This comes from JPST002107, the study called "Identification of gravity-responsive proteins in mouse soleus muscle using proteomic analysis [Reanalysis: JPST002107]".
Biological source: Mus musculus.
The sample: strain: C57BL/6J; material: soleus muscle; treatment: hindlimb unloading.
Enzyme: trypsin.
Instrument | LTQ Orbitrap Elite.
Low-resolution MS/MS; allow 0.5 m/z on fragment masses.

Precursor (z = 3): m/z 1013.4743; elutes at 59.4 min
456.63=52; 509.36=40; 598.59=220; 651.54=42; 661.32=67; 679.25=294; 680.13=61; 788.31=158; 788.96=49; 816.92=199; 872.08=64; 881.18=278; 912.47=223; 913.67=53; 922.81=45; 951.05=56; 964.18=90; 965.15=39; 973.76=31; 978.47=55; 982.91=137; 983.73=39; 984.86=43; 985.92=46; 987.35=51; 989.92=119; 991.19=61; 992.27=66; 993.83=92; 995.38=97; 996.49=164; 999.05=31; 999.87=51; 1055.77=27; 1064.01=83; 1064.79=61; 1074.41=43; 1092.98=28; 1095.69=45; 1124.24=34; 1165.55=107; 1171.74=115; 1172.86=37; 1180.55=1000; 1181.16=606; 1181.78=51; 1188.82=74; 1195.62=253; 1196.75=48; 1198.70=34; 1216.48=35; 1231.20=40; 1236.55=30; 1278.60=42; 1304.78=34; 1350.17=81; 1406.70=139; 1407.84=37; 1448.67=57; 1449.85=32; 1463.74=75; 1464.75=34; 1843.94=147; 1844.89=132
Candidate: GLP(ox)GPP(ox)GAP(ox)GPQGFQGPPGEPGEPGGSGPMGPR (35%)
Observed mass: 3037.401 Da
Fragment ions: y10 = 912.47, y13 = 1195.62, y13(2+) = 598.59, y17(2+) = 788.31, y18(2+) = 816.92, y19(2+) = 881.18, y21(2+) = 982.91, y23(2+) = 1095.69, y24(2+) = 1124.24, y25(2+) = 1180.55, b8 = 679.25, b12 = 1074.41, b14 = 1278.60, b15 = 1406.70, b16 = 1463.74, b20 = 1843.94, b23(2+) = 1064.01, y19-H2O(2+) = 872.08, y25-H2O(2+) = 1171.74, b8-H2O = 661.32, b8 13C = 680.13, y10 13C = 913.67, y13 13C = 1196.75, b15 13C = 1407.84, b16 13C = 1464.75, b20 13C = 1844.89